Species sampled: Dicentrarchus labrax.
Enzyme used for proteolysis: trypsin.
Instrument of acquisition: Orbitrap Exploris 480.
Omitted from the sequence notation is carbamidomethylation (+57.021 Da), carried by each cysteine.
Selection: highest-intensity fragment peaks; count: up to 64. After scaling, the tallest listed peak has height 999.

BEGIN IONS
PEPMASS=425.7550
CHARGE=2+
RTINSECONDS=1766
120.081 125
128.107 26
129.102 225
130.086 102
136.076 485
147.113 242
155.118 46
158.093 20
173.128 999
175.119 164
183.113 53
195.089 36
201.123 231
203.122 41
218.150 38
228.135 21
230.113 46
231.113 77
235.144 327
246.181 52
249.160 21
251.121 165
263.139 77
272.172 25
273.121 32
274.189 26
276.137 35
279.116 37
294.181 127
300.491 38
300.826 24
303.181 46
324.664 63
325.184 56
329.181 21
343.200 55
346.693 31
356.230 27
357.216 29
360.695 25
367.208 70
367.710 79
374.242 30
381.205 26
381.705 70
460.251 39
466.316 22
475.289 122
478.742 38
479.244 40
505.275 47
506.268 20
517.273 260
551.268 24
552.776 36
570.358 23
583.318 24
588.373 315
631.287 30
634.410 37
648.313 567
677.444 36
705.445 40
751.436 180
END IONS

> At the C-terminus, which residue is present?
The residue is lysine (K).

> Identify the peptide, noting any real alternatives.
VYLTQVK
Assignment confidence: 0.99
Runners-up: none in contention

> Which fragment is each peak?
129.102,y1-H2O
130.086,y1-NH3
136.076,Y immonium
147.113,y1
235.144,a2
246.181,y2
263.139,b2
329.181,int(TQV)
343.200,int(LTQ)
356.230,y3-H2O
357.216,y3-NH3
367.710,y6-NH3 2+
374.242,y3
475.289,y4
570.358,y5-H2O
588.373,y5
751.436,y6

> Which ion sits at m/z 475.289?
The signal at m/z 475.289 is annotated y4: the last 4 residues (TQVK), charge 1+.

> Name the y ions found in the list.
y1, y2, y3, y4, y5 and y6.

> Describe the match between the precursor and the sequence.
The m/z calculates to 425.7553, so the error is -0.7 ppm.